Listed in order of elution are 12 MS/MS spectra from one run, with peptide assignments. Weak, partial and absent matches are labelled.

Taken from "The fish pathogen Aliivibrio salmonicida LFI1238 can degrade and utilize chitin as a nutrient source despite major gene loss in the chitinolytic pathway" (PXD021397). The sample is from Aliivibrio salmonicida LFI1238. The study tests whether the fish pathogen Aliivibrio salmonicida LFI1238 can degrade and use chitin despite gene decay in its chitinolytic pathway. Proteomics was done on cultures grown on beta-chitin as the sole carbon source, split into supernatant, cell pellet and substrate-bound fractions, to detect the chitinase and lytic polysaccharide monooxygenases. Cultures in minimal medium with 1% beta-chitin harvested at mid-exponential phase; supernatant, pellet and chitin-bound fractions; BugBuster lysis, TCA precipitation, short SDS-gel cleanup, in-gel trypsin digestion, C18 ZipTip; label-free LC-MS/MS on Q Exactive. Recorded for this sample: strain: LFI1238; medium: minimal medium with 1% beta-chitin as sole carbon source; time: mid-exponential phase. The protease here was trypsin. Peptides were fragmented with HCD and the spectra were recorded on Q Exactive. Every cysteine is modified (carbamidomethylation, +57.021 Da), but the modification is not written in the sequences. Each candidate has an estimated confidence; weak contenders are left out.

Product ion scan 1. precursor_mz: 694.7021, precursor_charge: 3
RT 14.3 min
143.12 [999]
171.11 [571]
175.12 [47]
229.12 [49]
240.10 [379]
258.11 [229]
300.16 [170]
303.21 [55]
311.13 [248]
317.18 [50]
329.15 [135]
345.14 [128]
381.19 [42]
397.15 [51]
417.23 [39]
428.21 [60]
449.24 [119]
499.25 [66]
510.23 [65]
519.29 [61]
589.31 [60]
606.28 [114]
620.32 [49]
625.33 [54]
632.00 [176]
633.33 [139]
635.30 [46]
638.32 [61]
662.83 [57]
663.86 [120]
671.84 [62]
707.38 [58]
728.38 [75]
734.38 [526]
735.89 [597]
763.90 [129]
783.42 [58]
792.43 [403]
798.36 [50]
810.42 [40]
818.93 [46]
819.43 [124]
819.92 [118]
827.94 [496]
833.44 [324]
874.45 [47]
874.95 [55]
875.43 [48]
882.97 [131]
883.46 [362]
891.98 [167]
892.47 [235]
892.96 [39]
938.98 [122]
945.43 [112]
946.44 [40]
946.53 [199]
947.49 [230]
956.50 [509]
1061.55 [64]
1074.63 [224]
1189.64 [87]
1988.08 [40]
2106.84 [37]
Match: AVEQALGSHDKLVTNSERK
Chance of being right: 0.99
Other candidates: none found
Bonds covered: 15 of 18
Annotation:
143.12: a_2+
171.11: b_2+
229.12: VE internal
240.10: EQ-H2O internal
258.11: EQ internal
300.16: b_3+
303.21: y_2+
311.13: EQA-H2O internal
329.15: EQA internal
381.19: HDK internal
397.15: GSHD internal
417.23: y_7++
428.21: b_4+
499.25: b_5+
519.29: y_4+
625.33: b_12++
633.33: y_5+
663.86: y_11++
707.38: y_12++
734.38: y_6+
735.89: y_13++
783.42: y_14-H2O++
792.43: y_14++
819.43: y_15-NH3++
827.94: y_15++
833.44: y_7+
875.43: b_9-H2O+
882.97: y_16-H2O++
883.46: y_16-NH3++
891.98: y_16++
892.47: y_16++ isotope
946.53: y_8+
947.49: y_17-H2O++
956.50: y_17++
1074.63: y_9+
1189.64: y_10+

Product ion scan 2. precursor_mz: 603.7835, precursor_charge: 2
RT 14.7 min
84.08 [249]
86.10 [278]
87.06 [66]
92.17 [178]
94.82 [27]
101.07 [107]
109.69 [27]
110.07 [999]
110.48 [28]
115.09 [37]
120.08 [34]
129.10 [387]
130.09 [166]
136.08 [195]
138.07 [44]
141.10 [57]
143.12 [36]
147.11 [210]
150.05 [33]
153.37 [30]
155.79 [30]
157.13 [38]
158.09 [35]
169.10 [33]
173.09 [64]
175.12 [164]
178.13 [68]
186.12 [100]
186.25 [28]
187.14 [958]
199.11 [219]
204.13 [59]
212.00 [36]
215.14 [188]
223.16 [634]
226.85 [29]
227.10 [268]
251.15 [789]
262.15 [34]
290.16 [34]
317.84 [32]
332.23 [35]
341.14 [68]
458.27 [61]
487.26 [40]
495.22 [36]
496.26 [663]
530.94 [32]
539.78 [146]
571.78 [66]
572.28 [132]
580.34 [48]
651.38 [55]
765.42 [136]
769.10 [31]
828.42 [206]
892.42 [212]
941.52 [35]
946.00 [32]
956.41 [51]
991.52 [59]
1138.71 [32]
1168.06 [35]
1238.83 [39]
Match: HLTAM[Oxidation]DLSM[Oxidation]R
Chance of being right: 0.60
Other candidates: none found
Annotation:
86.10: imm L/I
110.07: imm H
158.09: y_1-NH3+
175.12: y_1+
223.16: a_2+
251.15: b_2+
458.27: y_4-CH4SO+
571.78: parent-CH4SO++
892.42: y_8-CH4SO+
956.41: y_8+

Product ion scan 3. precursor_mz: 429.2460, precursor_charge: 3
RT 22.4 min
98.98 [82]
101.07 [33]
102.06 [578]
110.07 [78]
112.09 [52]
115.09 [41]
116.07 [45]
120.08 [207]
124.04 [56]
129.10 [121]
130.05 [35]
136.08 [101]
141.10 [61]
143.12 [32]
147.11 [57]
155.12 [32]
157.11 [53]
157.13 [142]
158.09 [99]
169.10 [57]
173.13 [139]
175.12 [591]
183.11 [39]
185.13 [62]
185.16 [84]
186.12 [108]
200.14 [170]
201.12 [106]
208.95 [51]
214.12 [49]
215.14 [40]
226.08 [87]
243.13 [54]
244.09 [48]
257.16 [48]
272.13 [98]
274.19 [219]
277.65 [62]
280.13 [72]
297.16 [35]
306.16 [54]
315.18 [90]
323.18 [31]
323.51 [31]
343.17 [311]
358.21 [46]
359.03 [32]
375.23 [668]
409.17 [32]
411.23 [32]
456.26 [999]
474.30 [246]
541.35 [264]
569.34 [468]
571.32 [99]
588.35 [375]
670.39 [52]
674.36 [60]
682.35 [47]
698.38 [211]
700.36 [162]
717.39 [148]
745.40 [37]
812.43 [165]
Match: RDALLENVTVR
Chance of being right: 0.99
Other candidates: none found
Bonds covered: 9 of 10
Annotation:
102.06: imm E
112.09: imm R-NH3
157.11: y_1-H2O+
157.13: AL-CO internal
158.09: y_1-NH3+
173.13: VT-CO internal
175.12: y_1+
183.11: VT-H2O internal
185.13: AL internal
186.12: NV-CO internal
201.12: VT internal
214.12: NV internal
215.14: LE-CO internal
226.08: EN-H2O internal
243.13: LE internal
244.09: EN internal
257.16: y_2-NH3+
272.13: b_2+
274.19: y_2+
315.18: a_3+
343.17: b_3+
358.21: y_3-NH3+
375.23: y_3+
456.26: b_4+
474.30: y_4+
541.35: a_5+
569.34: b_5+
571.32: y_5-NH3+
588.35: y_5+
670.39: a_6+
698.38: b_6+
700.36: y_6-NH3+
717.39: y_6+
812.43: b_7+

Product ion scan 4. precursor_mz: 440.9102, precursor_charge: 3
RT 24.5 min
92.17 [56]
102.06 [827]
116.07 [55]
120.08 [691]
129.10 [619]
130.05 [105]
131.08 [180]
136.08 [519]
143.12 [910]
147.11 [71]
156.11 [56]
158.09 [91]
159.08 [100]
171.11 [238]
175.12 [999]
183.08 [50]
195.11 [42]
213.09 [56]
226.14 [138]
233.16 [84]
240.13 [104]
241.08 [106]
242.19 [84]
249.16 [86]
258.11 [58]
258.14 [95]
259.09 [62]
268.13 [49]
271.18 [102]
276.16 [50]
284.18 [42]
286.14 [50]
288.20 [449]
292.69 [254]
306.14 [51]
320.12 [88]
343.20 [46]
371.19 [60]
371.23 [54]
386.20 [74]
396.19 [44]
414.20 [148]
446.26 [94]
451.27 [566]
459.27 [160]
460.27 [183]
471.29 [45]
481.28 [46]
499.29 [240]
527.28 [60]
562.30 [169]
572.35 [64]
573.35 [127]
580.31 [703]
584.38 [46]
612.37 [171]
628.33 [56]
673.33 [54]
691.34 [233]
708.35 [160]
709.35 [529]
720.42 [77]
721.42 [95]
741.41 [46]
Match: LKEAGLEEYIR
Chance of being right: 0.98
Other candidates: none found
Bonds covered: 8 of 10
Annotation:
102.06: imm E
136.08: imm Y
143.12: GL-CO internal
158.09: y_1-NH3+
171.11: GL internal
175.12: y_1+
226.14: y_3++
240.13: KE-H2O internal
241.08: EE-H2O internal
242.19: b_2+
258.11: EAG internal
258.14: KE internal
259.09: EE internal
271.18: y_2-NH3+
288.20: y_2+
371.19: EAGL internal
371.23: b_3+
386.20: KEAG internal
451.27: y_3+
471.29: a_5+
481.28: b_5-H2O+
499.29: b_5+
562.30: y_4-H2O+
580.31: y_4+
584.38: a_6+
612.37: b_6+
691.34: y_5-H2O+
709.35: y_5+
741.41: b_7+

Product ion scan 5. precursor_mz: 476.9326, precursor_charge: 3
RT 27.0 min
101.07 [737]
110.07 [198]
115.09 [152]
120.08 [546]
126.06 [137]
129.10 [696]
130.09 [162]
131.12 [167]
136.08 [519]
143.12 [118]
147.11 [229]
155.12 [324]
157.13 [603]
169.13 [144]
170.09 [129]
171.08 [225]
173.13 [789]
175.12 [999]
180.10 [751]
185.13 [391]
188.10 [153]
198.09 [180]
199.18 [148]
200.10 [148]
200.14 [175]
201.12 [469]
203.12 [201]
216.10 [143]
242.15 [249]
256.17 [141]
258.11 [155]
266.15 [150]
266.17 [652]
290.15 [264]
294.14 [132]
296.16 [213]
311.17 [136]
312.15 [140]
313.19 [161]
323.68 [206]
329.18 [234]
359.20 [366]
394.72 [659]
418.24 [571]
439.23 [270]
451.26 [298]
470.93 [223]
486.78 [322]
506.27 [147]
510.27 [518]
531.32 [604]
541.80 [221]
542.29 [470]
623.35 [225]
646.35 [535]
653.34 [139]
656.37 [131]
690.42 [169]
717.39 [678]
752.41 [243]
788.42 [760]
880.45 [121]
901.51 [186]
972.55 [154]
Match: QSLQALAADIKDR
Chance of being right: 0.99
Other candidates: none found
Bonds covered: 11 of 12
Annotation:
101.07: a_1+
157.13: AL-CO internal
173.13: SL-CO internal
175.12: y_1+
185.13: AL internal
188.10: a_2+
198.09: b_2-H2O+
200.10: QA internal
201.12: SL internal
216.10: b_2+
242.15: LQ internal
256.17: ALA internal
258.11: AAD internal
266.17: y_4++
290.15: y_2+
311.17: b_3-H2O+
312.15: b_3-NH3+
313.19: LQA internal
323.68: y_5++
329.18: b_3+
359.20: y_6++
394.72: y_7++
418.24: y_3+
439.23: b_4-H2O+
451.26: y_8++
470.93: parent-H2O+++
486.78: y_9++
510.27: b_5-H2O+
531.32: y_4+
541.80: y_10-H2O++
542.29: y_10-NH3++
623.35: b_6-H2O+
646.35: y_5+
717.39: y_6+
788.42: y_7+
880.45: b_9-H2O+
901.51: y_8+
972.55: y_9+

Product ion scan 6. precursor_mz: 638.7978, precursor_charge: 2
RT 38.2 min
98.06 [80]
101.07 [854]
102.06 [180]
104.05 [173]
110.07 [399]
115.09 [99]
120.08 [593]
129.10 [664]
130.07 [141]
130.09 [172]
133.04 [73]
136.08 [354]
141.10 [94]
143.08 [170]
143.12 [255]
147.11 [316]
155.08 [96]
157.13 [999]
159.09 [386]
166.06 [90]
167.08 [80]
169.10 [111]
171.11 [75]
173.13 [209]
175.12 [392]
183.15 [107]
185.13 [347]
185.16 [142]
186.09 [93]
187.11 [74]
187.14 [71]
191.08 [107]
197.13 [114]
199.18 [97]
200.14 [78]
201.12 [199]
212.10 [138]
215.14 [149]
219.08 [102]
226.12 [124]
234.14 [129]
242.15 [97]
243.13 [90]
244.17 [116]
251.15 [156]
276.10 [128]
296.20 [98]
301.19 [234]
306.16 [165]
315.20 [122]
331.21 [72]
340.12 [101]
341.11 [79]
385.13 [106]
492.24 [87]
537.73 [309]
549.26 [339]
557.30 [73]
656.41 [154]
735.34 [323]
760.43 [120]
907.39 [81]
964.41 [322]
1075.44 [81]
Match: ALQGGDWGWMR
Chance of being right: 0.99
Other candidates: none found
Bonds covered: 8 of 10
Annotation:
101.07: imm Q
104.05: imm M
157.13: a_2+
159.09: imm W
175.12: y_1+
185.13: b_2+
306.16: y_2+
492.24: y_3+
537.73: y_9-H2O++
549.26: y_4+
735.34: y_5+
907.39: y_7+
964.41: y_8+
1075.44: y_9-NH3+

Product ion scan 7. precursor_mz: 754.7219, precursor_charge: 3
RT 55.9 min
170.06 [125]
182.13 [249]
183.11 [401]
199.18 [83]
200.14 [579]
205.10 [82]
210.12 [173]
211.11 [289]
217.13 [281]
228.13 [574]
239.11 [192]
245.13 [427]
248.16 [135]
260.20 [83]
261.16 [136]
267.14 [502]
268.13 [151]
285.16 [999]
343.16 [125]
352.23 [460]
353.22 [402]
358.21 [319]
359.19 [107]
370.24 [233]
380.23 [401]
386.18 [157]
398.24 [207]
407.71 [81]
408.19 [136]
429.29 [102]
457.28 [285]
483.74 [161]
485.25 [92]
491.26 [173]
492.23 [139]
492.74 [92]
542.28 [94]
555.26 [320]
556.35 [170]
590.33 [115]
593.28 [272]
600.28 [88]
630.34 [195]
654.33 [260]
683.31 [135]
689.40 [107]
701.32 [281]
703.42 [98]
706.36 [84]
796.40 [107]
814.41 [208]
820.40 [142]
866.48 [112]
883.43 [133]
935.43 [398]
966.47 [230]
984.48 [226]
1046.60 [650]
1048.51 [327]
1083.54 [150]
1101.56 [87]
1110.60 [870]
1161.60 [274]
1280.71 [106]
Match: THFVDTLSTVILDNITDETK
Chance of being right: 0.99
Other candidates: none found
Bonds covered: 14 of 19
Annotation:
239.11: b_2+
248.16: y_2+
343.16: LDN internal
359.19: y_3-H2O+
386.18: b_3+
407.71: b_7++
485.25: b_4+
492.23: y_4+
492.74: b_9-H2O++
542.28: b_10-H2O++
593.28: y_5+
600.28: b_5+
683.31: b_6-H2O+
701.32: b_6+
706.36: y_6+
796.40: b_7-H2O+
814.41: b_7+
820.40: y_7+
883.43: b_8-H2O+
935.43: y_8+
984.48: b_9-H2O+
1048.51: y_9+
1083.54: b_10-H2O+
1101.56: b_10+
1161.60: y_10+
Probable co-eluting peptide: QVGIPFIVVFM[Oxidation]NK (2+), giving b_2+ 228.13, y_2+ 261.16, b_3+ 285.16, b_4+ 398.24, y_3+ 408.19, y_4+ 555.26, y_5+ 654.33, y_7+ 866.48, y_9+ 1110.60, y_11+ 1280.71

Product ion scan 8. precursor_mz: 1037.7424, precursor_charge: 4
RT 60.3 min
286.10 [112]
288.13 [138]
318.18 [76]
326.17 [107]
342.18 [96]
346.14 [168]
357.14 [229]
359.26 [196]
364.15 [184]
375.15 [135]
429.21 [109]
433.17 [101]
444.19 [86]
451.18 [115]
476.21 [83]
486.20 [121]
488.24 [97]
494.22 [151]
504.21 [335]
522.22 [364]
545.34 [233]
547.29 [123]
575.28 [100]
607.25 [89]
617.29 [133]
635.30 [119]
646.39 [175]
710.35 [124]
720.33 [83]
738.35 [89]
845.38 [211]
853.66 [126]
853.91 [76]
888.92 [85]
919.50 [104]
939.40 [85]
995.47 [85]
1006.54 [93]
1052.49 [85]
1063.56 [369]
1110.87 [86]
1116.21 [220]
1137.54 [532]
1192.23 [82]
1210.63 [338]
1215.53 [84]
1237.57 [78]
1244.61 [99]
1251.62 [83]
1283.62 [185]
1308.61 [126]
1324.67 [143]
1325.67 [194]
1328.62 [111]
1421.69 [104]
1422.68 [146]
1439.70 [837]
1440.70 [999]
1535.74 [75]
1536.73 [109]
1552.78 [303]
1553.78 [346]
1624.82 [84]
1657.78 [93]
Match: FGIEGAYPPFSWTEPSGELKGFDVDIANALCKEM[Oxidation]EAR
Chance of being right: 0.90
Other candidates: none found
Bonds covered: 9 of 36
Annotation:
318.18: b_3+
429.21: b_4-H2O+
547.29: a_6+
575.28: b_6+
710.35: a_7+
720.33: b_7-H2O+
738.35: b_7+
939.40: y_7+
1052.49: y_8+
1137.54: y_30+++
1237.57: y_10+
1244.61: y_11-CH4SO+
1251.62: y_23-CH4SO++
1283.62: y_23++
1308.61: y_11+
1421.69: y_12+
1422.68: y_12+ isotope
Probable co-eluting peptide: FTDSAINNFGSSWTWLVK (2+), giving y_3+ 359.26, b_3+ 364.15, b_4+ 451.18, b_5+ 522.22, y_4+ 545.34, b_6+ 635.30, y_5+ 646.39, y_7+ 919.50, y_8+ 1006.54, y_9+ 1063.56, y_10+ 1210.63, y_11+ 1324.67

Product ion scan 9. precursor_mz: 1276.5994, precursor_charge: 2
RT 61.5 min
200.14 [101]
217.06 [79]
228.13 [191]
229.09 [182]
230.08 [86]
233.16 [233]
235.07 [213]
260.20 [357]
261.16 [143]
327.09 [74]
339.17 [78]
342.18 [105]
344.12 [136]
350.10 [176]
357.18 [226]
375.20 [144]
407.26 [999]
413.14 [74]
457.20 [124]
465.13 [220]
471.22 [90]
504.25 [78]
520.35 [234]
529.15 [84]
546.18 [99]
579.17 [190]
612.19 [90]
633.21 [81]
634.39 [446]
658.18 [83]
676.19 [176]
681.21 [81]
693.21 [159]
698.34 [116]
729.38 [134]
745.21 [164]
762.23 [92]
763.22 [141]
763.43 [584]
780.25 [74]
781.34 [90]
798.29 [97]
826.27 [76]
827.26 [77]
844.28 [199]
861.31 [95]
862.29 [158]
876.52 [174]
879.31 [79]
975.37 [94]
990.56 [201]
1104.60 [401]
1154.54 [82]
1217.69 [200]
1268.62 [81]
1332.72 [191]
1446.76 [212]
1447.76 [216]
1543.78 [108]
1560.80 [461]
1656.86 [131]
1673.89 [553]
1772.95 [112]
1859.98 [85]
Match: M[Oxidation]SDDNNSVLNNDINNIENIFIK
Chance of being right: 0.99
Other candidates: none found
Bonds covered: 19 of 21
Annotation:
200.14: LN-CO internal
217.06: b_2-H2O+
228.13: LN internal
229.09: NN internal
230.08: DN internal
233.16: IF-CO internal
235.07: b_2+
260.20: y_2+
261.16: IF internal
339.17: NIE-H2O internal
342.18: LNN internal
344.12: DNN internal
350.10: b_3+
357.18: NIE internal
375.20: NIF internal
407.26: y_3+
457.20: LNND internal
465.13: b_4+
471.22: NNIE internal
504.25: ENIF internal
520.35: y_4+
579.17: b_5+
634.39: y_5+
676.19: b_6-NH3+
693.21: b_6+
763.22: b_7-NH3+
763.43: y_6+
780.25: b_7+
861.31: b_8-H2O+
862.29: b_8-NH3+
876.52: y_7+
879.31: b_8+
975.37: b_9-NH3+
990.56: y_8+
1104.60: y_9+
1217.69: y_10+
1332.72: y_11+
1446.76: y_12+
1447.76: y_12+ isotope
1543.78: y_13-NH3+
1560.80: y_13+
1656.86: y_14-NH3+
1673.89: y_14+
1772.95: y_15+
1859.98: y_16+

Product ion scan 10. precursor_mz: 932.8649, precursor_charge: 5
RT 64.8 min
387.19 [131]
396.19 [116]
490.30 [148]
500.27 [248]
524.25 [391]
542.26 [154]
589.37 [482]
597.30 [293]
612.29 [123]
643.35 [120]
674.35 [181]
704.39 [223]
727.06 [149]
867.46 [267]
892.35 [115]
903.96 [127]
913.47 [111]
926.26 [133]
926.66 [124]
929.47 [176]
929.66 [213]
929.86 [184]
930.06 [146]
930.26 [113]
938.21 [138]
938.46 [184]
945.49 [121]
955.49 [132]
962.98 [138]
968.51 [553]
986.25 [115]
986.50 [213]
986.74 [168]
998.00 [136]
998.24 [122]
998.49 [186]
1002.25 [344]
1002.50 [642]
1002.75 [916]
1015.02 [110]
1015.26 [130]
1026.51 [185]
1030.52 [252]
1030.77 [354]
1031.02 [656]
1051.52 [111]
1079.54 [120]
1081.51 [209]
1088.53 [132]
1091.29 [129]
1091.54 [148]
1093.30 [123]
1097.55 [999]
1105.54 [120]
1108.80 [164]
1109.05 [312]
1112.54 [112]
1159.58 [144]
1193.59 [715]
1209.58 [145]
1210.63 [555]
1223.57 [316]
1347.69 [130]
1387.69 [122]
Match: EVANQIGTVHHEM[Oxidation]TYTIQEGLDAIRDVIYHIETYDVTTIR
Chance of being right: 0.60
Other candidates: none found
Annotation:
396.19: b_4-H2O+
490.30: y_4+
524.25: b_5-H2O+
542.26: b_5+
589.37: y_5+
674.35: y_11++
704.39: y_6+
867.46: y_7+
929.47: parent-NH3^5
929.66: parent-NH3^5 isotope
929.86: parent-NH3^5 2nd isotope
930.06: parent-NH3^5 3rd isotope
968.51: y_8+
1079.54: y_9-H2O+
1097.55: y_9+
1210.63: y_10+
1347.69: y_11+

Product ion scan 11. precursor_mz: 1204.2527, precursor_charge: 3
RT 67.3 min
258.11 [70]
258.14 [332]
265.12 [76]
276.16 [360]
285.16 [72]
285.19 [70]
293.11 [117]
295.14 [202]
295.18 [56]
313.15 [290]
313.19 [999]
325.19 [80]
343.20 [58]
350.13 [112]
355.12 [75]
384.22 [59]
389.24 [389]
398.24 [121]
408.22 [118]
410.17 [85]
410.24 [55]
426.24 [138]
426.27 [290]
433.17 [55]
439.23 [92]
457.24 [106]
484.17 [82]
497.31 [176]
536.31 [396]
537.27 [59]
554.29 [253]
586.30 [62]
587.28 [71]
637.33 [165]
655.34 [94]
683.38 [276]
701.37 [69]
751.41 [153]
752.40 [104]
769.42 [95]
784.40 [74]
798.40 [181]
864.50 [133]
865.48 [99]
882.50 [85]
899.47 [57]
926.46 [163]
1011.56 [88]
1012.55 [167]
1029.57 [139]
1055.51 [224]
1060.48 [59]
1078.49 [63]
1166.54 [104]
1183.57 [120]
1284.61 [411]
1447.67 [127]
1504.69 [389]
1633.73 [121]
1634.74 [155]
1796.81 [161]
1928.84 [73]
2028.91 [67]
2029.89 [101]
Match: NVVIAGNTLFPNTLQTMYEGYTQEQDFFIEK
Chance of being right: 0.99
Other candidates: none found
Bonds covered: 20 of 30
Annotation:
258.11: QE internal
258.14: y_2-H2O+
265.12: YT internal
276.16: y_2+
285.19: a_3+
293.11: YE internal
295.14: PNT-H2O internal
295.18: b_3-H2O+
313.15: PNT internal
313.19: b_3+
325.19: TLQ-H2O internal
343.20: TLQ internal
350.13: YEG internal
389.24: y_3+
410.17: DFF internal
426.24: PNTL internal
426.27: b_4+
457.24: NTLQ internal
497.31: b_5+
536.31: y_4+
537.27: FFIE internal
554.29: PNTLQ internal
655.34: PNTLQT internal
683.38: y_5+
751.41: b_8-H2O+
752.40: b_8-NH3+
769.42: b_8+
798.40: y_6+
864.50: b_9-H2O+
865.48: b_9-NH3+
882.50: b_9+
926.46: y_7+
1011.56: b_10-H2O+
1012.55: b_10-NH3+
1029.57: b_10+
1055.51: y_8+
1166.54: y_9-NH3+
1183.57: y_9+
1284.61: y_10+
1447.67: y_11+
1504.69: y_12+
1633.73: y_13+
1634.74: y_13+ isotope
1796.81: y_14+
2028.91: y_16+

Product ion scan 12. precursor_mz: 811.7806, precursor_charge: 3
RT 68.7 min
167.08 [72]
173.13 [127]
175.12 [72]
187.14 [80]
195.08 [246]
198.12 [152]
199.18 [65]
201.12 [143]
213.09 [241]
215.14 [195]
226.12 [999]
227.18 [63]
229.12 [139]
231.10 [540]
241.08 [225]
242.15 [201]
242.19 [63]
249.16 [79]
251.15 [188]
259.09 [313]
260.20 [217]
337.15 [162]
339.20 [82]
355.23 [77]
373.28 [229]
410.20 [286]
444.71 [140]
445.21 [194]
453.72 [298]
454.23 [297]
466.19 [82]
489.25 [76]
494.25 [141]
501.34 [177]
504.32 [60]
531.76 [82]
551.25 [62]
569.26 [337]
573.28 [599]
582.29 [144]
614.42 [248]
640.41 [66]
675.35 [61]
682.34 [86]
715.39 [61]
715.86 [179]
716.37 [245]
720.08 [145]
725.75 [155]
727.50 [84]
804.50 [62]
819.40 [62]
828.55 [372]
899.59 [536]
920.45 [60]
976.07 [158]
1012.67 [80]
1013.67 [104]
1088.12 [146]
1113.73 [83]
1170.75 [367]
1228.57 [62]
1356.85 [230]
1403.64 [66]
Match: EEPQLDDLHSVGTIATILQLLK
Chance of being right: 0.99
Other candidates: none found
Bonds covered: 12 of 21
Annotation:
187.14: y_3++
231.10: a_2+
241.08: b_2-H2O+
242.19: y_2-H2O+
259.09: b_2+
260.20: y_2+
339.20: PQL internal
355.23: ILQ internal
373.28: y_3+
454.23: PQLD internal
466.19: b_4-H2O+
501.34: y_4+
569.26: PQLDD internal
614.42: y_5+
682.34: PQLDDL internal
725.75: y_20+++
727.50: y_6+
828.55: y_7+
899.59: y_8+
1012.67: y_9+
1088.12: y_20++
1113.73: y_10+
1170.75: y_11+
1356.85: y_13+
1403.64: b_13-H2O+